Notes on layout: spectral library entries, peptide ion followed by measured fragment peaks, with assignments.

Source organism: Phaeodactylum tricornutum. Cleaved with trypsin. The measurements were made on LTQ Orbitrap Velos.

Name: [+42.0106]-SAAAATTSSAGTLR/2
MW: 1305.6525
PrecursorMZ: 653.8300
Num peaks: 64
112.087 2 Imm-R-NH3
136.075 6
139.086 2
141.094 4
143.081 5
143.103 2
145.110 2
147.109 5
155.081 2
157.097 18
158.081 15
159.104 19
160.088 12
161.110 33
162.094 100
164.098 3
165.118 4
166.103 2
172.099 2
173.090 2 a2
173.110 3
175.119 18 y1
183.076 34 b2-H2O
185.093 2
187.144 2
201.087 16 b2
201.183 7
203.183 5
205.191 3
214.119 2 internal AAA
219.194 6
221.193 3
244.130 3 a3
255.118 3
272.124 38 b3
288.202 2 y2
305.206 4
323.219 5
325.153 2 b4-H2O
343.160 14 b4
371.240 3 y3-H2O
414.202 2 b5
430.198 2
446.274 3 y4
451.320 3
467.276 10
468.270 2
491.189 2
492.199 5
512.242 3
560.286 2
587.311 2 y6-NH3
604.345 4 y6
691.371 8 y7
792.422 7 y8
875.465 2 y9-H2O
892.385 2
893.469 13 y9
938.504 5
946.494 4 y10-H2O
964.504 10 y10
1004.462 6
1035.556 4 y11
1166.564 2
Chance of being right: 99%